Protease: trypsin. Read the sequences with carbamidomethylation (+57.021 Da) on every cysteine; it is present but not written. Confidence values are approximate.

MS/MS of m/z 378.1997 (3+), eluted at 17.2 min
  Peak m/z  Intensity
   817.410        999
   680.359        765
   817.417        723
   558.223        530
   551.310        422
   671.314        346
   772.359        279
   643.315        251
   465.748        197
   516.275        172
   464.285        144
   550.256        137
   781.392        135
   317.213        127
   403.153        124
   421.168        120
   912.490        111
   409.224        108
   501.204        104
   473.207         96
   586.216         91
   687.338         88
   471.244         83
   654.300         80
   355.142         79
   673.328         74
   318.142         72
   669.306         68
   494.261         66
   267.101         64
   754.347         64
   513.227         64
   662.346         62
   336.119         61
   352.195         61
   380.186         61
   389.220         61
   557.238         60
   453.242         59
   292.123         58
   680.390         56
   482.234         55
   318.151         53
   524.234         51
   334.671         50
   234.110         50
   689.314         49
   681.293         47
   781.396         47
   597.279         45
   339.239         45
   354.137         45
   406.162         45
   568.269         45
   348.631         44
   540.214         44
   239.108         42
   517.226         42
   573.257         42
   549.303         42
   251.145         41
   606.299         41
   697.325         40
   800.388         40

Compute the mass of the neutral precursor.
Neutral mass: 1131.577 Da; formula: (m/z − 1.00728) × 3.

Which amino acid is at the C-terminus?
The residue is lysine (K).

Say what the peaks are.
317.213 -> y3 +GIK, 464.285 -> y4 +F, 551.310 -> y5 +S, 680.359 -> y6 +E, 817.417 -> y7 +H, 465.748 -> y8(2+) +I, 516.275 -> y9(2+) +T, 453.242 -> b4, 669.306 -> b6 +ES, 662.346 -> y6-H2O, 800.388 -> y7-NH3, 912.490 -> y8-H2O, 352.195 -> int(TIH), 354.137 -> int(HES), 421.168 -> int(ESFG), 501.204 -> int(HESF)

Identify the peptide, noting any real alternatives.
TTIHESFGIK
Est. probability: 99%

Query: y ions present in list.
y3, y4, y5, y6, y7, y8 and y9.

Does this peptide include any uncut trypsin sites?
No, none.

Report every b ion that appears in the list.
b4 and b6.

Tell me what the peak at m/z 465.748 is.
The ion observed at m/z 465.748 is y8(2+). It represents the last 8 residues (IHESFGIK), charge 2+.